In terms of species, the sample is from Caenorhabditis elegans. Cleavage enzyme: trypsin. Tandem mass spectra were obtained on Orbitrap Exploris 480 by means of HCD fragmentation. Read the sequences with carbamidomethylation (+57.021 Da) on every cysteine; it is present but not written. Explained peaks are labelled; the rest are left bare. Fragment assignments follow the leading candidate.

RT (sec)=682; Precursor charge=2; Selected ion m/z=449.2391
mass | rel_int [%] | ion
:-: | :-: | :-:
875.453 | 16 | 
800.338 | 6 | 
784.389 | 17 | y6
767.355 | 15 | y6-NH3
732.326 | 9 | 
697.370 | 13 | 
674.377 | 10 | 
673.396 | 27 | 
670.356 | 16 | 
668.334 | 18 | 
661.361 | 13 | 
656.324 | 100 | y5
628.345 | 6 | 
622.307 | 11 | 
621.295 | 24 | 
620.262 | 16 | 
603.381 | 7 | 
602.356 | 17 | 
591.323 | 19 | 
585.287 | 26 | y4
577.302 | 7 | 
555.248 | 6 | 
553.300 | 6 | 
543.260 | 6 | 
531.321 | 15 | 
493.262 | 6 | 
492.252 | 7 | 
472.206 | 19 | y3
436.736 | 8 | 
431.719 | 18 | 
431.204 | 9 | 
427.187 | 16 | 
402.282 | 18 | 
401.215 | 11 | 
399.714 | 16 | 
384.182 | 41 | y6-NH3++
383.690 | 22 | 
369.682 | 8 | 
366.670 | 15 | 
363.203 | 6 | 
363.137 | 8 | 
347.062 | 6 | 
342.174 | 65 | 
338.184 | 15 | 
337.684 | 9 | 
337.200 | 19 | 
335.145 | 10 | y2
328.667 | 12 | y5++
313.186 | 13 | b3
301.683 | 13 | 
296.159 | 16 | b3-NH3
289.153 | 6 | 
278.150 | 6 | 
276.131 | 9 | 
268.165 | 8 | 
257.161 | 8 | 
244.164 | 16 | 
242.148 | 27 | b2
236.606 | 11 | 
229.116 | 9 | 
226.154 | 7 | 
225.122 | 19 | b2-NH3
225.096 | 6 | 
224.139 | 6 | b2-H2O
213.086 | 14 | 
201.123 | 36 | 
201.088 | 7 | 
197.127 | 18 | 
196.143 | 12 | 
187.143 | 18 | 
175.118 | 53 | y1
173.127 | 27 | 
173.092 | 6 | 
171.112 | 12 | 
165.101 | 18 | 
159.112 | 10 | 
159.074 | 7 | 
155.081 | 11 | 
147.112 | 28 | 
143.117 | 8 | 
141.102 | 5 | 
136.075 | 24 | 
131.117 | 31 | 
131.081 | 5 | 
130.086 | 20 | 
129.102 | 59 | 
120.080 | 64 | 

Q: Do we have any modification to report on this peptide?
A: No, there is none to report.

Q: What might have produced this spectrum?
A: LQALHCR (confidence 0.99)